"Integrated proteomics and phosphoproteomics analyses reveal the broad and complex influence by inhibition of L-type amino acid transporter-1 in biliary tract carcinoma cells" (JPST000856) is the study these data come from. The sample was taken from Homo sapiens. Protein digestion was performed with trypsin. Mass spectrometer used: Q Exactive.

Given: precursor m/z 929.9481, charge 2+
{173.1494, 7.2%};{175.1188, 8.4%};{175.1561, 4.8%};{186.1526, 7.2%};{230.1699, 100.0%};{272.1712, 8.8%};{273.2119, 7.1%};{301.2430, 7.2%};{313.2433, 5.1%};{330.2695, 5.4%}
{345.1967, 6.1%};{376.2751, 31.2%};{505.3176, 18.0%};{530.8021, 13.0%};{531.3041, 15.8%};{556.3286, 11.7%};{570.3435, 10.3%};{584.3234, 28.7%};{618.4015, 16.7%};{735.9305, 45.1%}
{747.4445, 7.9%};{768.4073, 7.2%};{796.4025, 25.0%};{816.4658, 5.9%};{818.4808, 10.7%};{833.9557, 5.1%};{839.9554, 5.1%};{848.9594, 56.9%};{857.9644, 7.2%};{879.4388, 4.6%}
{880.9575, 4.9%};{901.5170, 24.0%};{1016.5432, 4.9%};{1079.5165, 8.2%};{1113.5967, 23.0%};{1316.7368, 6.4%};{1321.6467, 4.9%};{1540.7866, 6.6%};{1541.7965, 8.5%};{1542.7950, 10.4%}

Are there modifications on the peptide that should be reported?
Yes. Modification(s): acetylation on the N-terminus, phosphorylation on S1, a TMT 6/10/11-plex tag on K3, oxidation on M6 and a TMT 6/10/11-plex tag on K11.

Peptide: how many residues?
Peptide length = 11 residues.

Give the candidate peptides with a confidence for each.
[Acetyl]-S[Phospho]DK[TMT6plex]PDM[Oxidation]AEIEK[TMT6plex]
Confidence: 99%

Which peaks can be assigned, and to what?
376.2751 y1, 505.3176 y2, 618.4015 y3, 747.4445 y4, 818.4808 y5, 901.5170 y6-CH4SO, 1016.5432 y7-CH4SO, 1113.5967 y8-CH4SO, 584.3234 b3-H3PO4, 796.4025 b5-H3PO4, 880.9575 precursor-H3PO4 2+, 570.3435 internal DK[TMT6plex]P, 230.1699 tag ion